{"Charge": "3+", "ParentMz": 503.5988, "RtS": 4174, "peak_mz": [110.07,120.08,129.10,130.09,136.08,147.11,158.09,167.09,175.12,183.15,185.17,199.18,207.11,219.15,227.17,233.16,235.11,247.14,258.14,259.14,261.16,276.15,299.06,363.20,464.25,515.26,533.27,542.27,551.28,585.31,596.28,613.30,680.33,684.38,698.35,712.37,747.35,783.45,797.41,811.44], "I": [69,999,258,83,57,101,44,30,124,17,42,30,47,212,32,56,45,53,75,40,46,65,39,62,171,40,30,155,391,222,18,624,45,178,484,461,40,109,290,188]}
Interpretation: [Carbamidomethyl]-VRDNAVVFSTSTR
Certainty: likely, 65%
Other contenders: VRD[Carbamidomethyl]NAVVFSTSTR (unlikely, 5%)
Localization is not certain.
Matched peaks (first sequence): 120.08 (immonium F); 129.10 (a_1); 158.09 (y_1-NH3); 175.12 (y_1); 207.11 (int(FS-CO)); 219.15 (int(VF-CO)); 235.11 (int(FS)); 247.14 (int(VF)); 259.14 (y_2-NH3); 363.20 (y_3); 464.25 (y_4); 533.27 (y_5-H2O); 542.27 (b_4); 551.28 (y_5); 585.31 (a_5); 596.28 (b_5-NH3); 613.30 (b_5); 680.33 (y_6-H2O); 684.38 (a_6); 698.35 (y_6); 712.37 (b_6); 783.45 (a_7); 797.41 (y_7); 811.44 (b_7)

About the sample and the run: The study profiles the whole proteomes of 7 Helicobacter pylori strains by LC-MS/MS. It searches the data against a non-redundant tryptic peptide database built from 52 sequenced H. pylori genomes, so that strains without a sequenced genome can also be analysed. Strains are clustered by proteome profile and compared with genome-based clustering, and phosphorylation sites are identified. Sample details: organism: Helicobacter pylori. Proteolysis: trypsin.